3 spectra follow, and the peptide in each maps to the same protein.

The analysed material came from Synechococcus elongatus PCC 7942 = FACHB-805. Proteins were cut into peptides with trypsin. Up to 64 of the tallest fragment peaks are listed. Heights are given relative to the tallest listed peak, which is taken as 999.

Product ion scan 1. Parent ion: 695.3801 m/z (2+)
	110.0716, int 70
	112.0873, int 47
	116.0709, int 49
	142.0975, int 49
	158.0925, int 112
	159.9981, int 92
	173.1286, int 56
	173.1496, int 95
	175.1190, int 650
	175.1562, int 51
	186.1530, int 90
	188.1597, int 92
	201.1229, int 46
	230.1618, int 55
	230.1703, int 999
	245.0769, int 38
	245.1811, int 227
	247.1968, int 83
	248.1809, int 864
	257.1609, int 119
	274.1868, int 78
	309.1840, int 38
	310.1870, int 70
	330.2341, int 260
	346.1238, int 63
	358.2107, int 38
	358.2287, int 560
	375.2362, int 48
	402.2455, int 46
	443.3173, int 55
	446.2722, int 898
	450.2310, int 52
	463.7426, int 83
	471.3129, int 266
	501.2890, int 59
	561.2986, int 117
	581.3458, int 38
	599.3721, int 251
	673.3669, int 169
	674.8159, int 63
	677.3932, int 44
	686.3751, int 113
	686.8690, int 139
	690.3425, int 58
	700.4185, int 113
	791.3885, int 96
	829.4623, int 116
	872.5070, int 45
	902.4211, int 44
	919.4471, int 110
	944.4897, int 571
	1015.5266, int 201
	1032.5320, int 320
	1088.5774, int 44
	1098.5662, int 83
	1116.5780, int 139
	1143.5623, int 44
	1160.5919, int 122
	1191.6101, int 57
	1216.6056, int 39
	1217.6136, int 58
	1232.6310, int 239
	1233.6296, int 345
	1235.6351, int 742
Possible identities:
1. (+229.16)-QLQTEDATVR - firm, 99%
Interpreted peaks:
- y1, 175.12
- y2, 274.19
- y3, 375.24
- y4, 446.27
- y5, 561.30
- y6, 690.34
- y7, 791.39
- y8, 919.45
- y9, 1032.53
- b1, 358.23
- b2, 471.31
- b3, 599.37
- b4, 700.42
- b5, 829.46
- b6, 944.49
- b7, 1015.53
- b8, 1116.58
- y1-NH3, 158.09
- y2-NH3, 257.16
- y3-NH3, 358.21
- y8-NH3, 902.42
- b8-H2O, 1098.57
- a1, 330.23
- a2, 443.32
- a8, 1088.58
- p-H2O++, 686.38
- p-NH3++, 686.87
- internal TV-CO, 173.13
- internal TV, 201.12
- internal ED, 245.08
- internal TED, 346.12
- R-NH3 immonium, 112.09
- cleaved tag, 230.17

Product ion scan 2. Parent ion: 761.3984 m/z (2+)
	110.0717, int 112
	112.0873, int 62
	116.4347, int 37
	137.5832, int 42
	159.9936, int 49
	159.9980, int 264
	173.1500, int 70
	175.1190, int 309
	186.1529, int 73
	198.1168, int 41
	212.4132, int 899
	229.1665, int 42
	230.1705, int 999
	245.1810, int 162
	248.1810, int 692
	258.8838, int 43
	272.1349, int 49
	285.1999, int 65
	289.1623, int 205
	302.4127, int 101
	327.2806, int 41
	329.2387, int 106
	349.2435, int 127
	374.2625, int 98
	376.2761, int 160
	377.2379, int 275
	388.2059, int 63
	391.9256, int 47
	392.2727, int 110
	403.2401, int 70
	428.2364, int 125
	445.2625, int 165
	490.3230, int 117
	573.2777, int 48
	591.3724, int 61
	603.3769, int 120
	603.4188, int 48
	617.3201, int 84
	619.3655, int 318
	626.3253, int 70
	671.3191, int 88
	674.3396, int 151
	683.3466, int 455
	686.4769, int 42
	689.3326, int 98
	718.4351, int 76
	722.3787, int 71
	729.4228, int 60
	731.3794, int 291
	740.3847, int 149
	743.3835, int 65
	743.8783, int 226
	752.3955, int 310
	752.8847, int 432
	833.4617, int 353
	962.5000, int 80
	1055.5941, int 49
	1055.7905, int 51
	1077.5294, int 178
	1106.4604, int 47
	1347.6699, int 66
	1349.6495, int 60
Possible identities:
1. (+229.16)-FLEVDEDRNR - firm, 99%
Interpreted peaks:
- y1, 175.12
- y2, 289.16
- y3, 445.26
- y5, 689.33
- y9++, 573.28
- b1, 377.24
- b2, 490.32
- b3, 619.37
- b4, 718.44
- b5, 833.46
- b6, 962.50
- b7, 1077.53
- b8++, 617.32
- b9, 1347.67
- b9++, 674.34
- y2-NH3, 272.13
- y3-NH3, 428.24
- y5-H2O, 671.32
- a1, 349.24
- a3, 591.37
- p-H2O++, 752.40
- p-NH3++, 752.88
- R-NH3 immonium, 112.09
- cleaved tag, 230.17

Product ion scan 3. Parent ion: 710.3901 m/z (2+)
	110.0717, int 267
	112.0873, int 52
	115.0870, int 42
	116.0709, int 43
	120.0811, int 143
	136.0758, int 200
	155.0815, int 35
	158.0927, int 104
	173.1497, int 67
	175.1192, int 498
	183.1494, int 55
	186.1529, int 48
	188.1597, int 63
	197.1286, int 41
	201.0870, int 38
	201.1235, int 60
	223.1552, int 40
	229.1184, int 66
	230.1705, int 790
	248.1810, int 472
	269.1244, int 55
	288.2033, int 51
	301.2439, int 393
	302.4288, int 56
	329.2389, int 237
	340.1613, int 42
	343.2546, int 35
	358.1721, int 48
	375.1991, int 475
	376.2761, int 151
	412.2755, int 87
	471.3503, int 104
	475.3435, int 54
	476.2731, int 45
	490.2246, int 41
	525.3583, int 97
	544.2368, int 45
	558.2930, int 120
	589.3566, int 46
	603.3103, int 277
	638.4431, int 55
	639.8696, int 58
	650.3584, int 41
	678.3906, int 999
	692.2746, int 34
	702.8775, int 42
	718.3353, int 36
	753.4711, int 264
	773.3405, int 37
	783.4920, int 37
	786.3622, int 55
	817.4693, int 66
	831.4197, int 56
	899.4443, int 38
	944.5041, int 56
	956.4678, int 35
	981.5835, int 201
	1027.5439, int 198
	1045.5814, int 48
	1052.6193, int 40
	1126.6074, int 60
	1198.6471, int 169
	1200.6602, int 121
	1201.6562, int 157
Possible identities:
1. (+229.16)-VM(+15.99)IIDLDAER - firm, 99%
Interpreted peaks:
- y1, 175.12
- y3, 375.20
- y4, 490.22
- y5, 603.31
- y6, 718.34
- y7, 831.42
- y8, 944.50
- b1, 329.24
- b2, 476.27
- b3, 589.36
- b5, 817.47
- b7, 1045.58
- y1-NH3, 158.09
- y3-NH3, 358.17
- y9-CH4SO, 1027.54
- b2-CH4SO, 412.28
- b3-CH4SO, 525.36
- b4-CH4SO, 638.44
- b5-CH4SO, 753.47
- b7-CH4SO, 981.58
- b8-CH4SO, 1052.62
- a1, 301.24
- p-CH4SO++, 678.39
- R-NH3 immonium, 112.09
- cleaved tag, 230.17

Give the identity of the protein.
Small ribosomal subunit protein bS1 (rpsA, P46228, Synechococcus sp.).

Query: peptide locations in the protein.
QLQTEDATVR (114-123), FLEVDEDRNR (168-177), VMIIDLDAER (248-257).

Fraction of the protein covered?
30 of its 307 residues (10%).